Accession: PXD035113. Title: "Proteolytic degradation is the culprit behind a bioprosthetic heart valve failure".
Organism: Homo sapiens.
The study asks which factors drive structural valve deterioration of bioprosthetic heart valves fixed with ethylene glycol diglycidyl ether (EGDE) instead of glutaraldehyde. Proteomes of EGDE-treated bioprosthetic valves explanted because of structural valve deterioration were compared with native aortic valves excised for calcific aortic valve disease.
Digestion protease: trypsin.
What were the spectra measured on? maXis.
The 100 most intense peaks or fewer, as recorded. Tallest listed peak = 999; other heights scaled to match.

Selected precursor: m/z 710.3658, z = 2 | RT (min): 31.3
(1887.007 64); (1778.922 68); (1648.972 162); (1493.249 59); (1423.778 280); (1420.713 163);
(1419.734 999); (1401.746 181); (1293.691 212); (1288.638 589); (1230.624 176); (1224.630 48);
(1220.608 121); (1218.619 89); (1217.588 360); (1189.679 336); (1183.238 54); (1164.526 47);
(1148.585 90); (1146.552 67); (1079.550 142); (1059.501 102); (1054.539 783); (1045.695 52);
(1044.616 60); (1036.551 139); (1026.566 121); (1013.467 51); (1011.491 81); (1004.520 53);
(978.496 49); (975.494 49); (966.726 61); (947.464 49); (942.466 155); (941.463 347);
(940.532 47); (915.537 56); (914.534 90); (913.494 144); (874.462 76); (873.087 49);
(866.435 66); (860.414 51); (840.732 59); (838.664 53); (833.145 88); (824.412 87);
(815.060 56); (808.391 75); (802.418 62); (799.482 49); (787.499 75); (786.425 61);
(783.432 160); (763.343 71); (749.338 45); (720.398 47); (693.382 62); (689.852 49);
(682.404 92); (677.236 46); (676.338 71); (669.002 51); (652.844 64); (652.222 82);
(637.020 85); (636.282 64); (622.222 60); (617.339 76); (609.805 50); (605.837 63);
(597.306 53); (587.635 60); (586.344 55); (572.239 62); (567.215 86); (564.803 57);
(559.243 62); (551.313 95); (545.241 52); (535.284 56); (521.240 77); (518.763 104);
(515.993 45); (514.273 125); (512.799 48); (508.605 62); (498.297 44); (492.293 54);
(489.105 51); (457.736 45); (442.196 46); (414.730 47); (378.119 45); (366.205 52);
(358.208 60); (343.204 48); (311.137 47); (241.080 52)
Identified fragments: 366.205 [y3 +YAL], 1189.679 [y10], 652.844 [y11^2 +D], 676.338 [b6], 941.463 [b8 +QH], 1054.539 [b9 +L], 1217.588 [b10 +Y], 1288.638 [b11 +A], 545.241 [b5-18], 518.763 [b9-18^2], 1419.734 [precursor], 492.293 [LQHL internal], 942.466 [b8+i]
Best hit: DDFKGLQHLYAL (confidence 98%)
Formula: C66H98N16O19
Monoisotopic mass: 1418.7194 Da
Matched intensity: 37%
Bonds covered: 7 of 11
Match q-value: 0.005
Protein match: Biglycan (BGN, P21810)
Precursor neutral mass: 1418.717 Da
Residues the ladder does not order: F3-L6, Q7-H8